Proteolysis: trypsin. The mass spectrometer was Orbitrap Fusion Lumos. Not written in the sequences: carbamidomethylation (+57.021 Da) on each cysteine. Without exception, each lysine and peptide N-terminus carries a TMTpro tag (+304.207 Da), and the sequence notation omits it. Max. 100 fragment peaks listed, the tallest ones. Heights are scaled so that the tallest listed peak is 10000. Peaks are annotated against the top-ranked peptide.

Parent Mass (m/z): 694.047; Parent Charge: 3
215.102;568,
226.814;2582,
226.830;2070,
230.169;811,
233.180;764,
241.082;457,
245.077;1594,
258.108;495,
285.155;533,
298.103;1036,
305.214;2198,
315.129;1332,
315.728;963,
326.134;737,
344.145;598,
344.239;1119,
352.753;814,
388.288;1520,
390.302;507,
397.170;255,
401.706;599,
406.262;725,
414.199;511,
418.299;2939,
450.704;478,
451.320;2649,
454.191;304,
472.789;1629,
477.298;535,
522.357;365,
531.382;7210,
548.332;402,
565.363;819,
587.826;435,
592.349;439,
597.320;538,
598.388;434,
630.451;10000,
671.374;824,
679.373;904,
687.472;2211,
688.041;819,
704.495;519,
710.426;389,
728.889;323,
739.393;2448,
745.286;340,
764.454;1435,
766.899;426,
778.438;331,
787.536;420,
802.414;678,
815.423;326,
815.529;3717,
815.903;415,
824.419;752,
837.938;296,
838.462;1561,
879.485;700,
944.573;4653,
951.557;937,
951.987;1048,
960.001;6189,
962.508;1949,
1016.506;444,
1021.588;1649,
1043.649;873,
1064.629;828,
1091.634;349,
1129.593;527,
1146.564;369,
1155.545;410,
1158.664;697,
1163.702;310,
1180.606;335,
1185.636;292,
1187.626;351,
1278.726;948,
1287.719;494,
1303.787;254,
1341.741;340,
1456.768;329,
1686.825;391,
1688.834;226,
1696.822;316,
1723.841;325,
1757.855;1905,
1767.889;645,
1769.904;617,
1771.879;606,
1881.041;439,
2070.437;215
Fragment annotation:
451.320 → y1 +K
565.363 → y2 +N
764.454 → y5 +AGA
1016.506 → y7 +VD[+37.9469]
1129.593 → y8 +L
1341.741 → y10 +VI
671.374 → y10 2+
1456.768 → y11 +D
728.889 → y11 2+
802.414 → y12 2+ +F
837.938 → y13 2+ +A
406.262 → b1 +T
477.298 → b2 +A
739.393 → b4 +FD
838.462 → b5 +V
951.557 → b6 +I
1064.629 → b7 +L
1163.702 → b8 +V
548.332 → y2-NH3
450.704 → y6-NH3 2+
688.041 → precursor-H2O 3+
305.214 → intact tag
Assignment: TAFDVILVDAGANK with a calcium ion in place of two protons (+37.947 Da) (unlocalised) (90%)
Species: Bdellovibrio bacteriovorus